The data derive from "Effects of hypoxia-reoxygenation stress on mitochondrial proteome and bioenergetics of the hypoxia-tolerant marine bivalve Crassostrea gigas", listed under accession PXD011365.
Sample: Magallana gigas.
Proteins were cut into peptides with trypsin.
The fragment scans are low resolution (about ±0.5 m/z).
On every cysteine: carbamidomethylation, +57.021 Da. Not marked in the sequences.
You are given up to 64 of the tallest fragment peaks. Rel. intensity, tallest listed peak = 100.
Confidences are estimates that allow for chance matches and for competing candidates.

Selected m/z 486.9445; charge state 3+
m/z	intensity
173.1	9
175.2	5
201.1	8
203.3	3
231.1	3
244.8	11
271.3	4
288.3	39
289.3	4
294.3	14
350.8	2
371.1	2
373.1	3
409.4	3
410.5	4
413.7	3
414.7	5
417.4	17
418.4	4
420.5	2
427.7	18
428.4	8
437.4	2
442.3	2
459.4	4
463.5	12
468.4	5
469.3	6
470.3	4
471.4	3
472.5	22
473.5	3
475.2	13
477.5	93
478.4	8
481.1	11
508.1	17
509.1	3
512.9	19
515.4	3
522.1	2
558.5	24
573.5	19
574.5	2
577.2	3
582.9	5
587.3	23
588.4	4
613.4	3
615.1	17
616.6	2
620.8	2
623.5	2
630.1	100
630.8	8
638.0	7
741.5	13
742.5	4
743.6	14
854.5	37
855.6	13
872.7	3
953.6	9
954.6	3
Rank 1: ETITADKLVAEIR 99%
Modifications: none; Monoisotopic mass: 1457.8090 Da; Error: +1.9 ppm; Bonds covered: 10 of 12; Observed mass: 1457.812 Da
Assignments: 175.2 y1, 231.1 b2, 244.8 y4 2+, 288.3 y2, 294.3 y5 2+, 350.8 y6 2+, 417.4 y3, 418.4 y3 isotope, 427.7 b8-H2O 2+, 463.5 y8-H2O 2+, 472.5 y8 2+, 477.5 b9-H2O 2+, 481.1 parent-H2O 3+, 508.1 y9 2+, 512.9 b10-H2O 2+, 522.1 b10 2+, 558.5 y10 2+, 587.3 y5, 588.4 y5 isotope, 615.1 y11 2+, 741.5 b7-H2O, 742.5 b7-H2O isotope, 854.5 b8-H2O, 855.6 b8-H2O isotope, 872.7 b8, 953.6 b9-H2O, 954.6 b9-H2O isotope